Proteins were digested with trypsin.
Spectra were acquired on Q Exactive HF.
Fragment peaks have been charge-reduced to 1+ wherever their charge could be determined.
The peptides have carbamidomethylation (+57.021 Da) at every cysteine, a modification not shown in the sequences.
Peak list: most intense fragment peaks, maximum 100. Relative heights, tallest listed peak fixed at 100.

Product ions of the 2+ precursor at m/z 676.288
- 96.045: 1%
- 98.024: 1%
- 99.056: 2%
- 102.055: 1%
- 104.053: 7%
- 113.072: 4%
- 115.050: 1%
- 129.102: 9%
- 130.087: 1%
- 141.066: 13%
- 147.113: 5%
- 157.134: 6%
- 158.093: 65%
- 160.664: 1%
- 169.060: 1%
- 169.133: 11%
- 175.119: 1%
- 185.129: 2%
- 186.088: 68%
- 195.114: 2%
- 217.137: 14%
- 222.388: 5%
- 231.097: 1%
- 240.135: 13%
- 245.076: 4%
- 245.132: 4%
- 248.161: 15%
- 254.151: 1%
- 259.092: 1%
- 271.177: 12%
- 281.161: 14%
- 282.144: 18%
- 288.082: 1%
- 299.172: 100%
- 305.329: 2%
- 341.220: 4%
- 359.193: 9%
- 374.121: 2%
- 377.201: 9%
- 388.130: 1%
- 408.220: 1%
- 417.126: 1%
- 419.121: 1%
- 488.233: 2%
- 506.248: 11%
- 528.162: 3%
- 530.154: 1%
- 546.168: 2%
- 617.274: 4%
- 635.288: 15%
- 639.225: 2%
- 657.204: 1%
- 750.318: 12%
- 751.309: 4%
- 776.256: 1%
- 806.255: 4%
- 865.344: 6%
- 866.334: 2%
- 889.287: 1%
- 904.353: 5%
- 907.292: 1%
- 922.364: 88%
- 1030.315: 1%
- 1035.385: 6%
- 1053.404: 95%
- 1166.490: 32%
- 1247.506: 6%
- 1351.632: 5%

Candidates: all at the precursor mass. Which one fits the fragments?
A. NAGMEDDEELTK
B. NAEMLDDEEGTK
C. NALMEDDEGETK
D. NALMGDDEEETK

Answer: D

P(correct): 99%
Assignments: 102.055 = imm E | 104.053 = imm M | 129.102 = y_1-H2O+ | 130.087 = y_1-NH3+ | 147.113 = y_1+ | 157.134 = int(AL-CO) | 158.093 = a_2+ | 169.060 = b_2-NH3+ | 185.129 = int(AL) | 186.088 = b_2+ | 217.137 = int(LM-CO) | 231.097 = int(ET) | 245.076 = int(DE) | 245.132 = int(LM) | 248.161 = y_2+ | 259.092 = int(EE) | 271.177 = a_3+ | 281.161 = b_3-H2O+ | 282.144 = b_3-NH3+ | 288.082 = int(GDD) | 299.172 = b_3+ | 359.193 = y_3-H2O+ | 374.121 = int(DEE) | 377.201 = y_3+ | 417.126 = int(GDDE) | 419.121 = int(MGDD) | 488.233 = y_4-H2O+ | 506.248 = y_4+ | 617.274 = y_5-H2O+ | 635.288 = y_5+ | 750.318 = y_6+ | 865.344 = y_7+ | 904.353 = y_8-H2O+ | 922.364 = y_8+ | 1035.385 = y_9-H2O+ | 1053.404 = y_9+ | 1166.490 = y_10+